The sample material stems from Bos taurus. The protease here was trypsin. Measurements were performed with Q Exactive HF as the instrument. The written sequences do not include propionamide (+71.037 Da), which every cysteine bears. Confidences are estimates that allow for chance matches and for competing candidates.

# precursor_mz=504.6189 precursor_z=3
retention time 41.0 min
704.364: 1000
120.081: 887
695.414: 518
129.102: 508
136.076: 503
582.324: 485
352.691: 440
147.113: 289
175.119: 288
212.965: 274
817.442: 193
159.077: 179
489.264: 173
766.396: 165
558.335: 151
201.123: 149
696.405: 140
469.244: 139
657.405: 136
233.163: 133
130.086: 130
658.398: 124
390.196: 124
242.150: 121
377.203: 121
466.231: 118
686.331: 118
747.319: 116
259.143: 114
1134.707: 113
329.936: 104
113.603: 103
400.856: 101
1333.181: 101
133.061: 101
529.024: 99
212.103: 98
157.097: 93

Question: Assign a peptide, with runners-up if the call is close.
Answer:
1. KGEPGLLISQVNEK: almost certain

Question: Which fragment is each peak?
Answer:
129.102 → y1-18
130.086 → y1-17
147.113 → y1
390.196 → y3
469.244 → b5
489.264 → y4
582.324 → b6
695.414 → b7
704.364 → y6
817.442 → y7

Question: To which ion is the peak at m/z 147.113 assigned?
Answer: Ion: y1. m/z: 147.113. Corresponds to the last residue (K), charge 1+.

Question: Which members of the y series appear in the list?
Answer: y1, y3, y4, y6 and y7.

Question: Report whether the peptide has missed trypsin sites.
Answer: Number missed: 1, directly after K1.